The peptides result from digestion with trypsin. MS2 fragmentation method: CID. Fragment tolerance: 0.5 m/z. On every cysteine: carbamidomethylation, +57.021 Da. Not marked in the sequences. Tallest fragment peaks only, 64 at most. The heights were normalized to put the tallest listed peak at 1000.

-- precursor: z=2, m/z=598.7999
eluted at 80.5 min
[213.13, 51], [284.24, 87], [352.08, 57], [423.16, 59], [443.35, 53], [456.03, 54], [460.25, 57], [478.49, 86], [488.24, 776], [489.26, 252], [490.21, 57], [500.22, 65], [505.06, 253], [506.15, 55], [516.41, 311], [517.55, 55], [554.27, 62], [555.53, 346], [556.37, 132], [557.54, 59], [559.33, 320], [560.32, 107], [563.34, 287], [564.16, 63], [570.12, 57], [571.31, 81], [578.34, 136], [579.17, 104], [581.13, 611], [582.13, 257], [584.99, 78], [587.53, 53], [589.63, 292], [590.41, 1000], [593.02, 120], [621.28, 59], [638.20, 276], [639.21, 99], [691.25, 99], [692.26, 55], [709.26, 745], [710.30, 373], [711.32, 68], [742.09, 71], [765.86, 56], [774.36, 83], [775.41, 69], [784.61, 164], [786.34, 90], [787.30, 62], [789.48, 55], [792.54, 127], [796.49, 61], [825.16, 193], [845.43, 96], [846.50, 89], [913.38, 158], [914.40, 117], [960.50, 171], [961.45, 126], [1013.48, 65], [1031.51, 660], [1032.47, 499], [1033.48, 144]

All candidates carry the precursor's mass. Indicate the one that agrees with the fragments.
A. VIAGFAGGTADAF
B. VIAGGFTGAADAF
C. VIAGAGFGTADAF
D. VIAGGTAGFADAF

Option A. Tally of matched b and y ions: 14 for A, 9 for B, 10 for C and 10 for D.

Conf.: near certain
Peaks accounted for: b2 = 213.13, b3 = 284.24, y3 = 352.08, y4 = 423.16, a5 = 460.25, b5 = 488.24, b5 isotope = 489.26, b6 = 559.33, b6 isotope = 560.32, y6 = 581.13, y6 isotope = 582.13, prec-H2O^2+ = 589.63, y7 = 638.20, y7 isotope = 639.21, y8-H2O = 691.25, y8-H2O isotope = 692.26, y8 = 709.26, y8 isotope = 710.30, b9 = 774.36, b10 = 845.43, y10 = 913.38, y10 isotope = 914.40, b11 = 960.50, b11 isotope = 961.45, b12-H2O = 1013.48, b12 = 1031.51, b12 isotope = 1032.47